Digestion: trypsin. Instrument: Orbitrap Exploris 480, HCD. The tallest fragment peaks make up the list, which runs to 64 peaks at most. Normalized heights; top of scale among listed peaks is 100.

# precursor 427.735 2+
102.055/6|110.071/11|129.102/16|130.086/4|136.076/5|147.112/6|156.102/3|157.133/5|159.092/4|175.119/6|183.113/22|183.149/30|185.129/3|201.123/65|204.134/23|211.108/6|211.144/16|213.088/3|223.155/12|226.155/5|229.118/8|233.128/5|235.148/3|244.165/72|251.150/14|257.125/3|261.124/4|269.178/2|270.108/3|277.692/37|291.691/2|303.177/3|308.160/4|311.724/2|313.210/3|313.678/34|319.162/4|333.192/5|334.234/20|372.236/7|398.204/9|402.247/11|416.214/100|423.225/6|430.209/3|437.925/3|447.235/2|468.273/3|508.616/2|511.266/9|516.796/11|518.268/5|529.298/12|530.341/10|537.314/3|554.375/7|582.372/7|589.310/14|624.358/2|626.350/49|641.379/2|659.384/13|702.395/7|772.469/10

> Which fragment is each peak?
y1 +K (147.112), y2 +G (204.134), y3 +D (319.162), y4 +P (416.214), y5 +L (529.298), y6 +P (626.350), y6++ (313.678), b2 +EV (229.118), y1-H2O (129.102), y1-NH3 (130.086), y4-H2O (398.204), b2-H2O (211.108), b3-H2O (308.160), a1 (102.055), a2 (201.123), int PL-CO (183.149), int PL (211.144), int PD (213.088), int PDG (270.108), int PLPD (423.225)

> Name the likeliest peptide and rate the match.
EVPLPDGK (confidence 99%)
Probably mixed in: HLPYIEKVQR, 3+, precursor 428.25. Ions: y1 (175.119), b2 (251.150), y2 (303.177), y3 (402.247), b4 (511.266), y4 (530.341), y5 (659.384), y6 (772.469)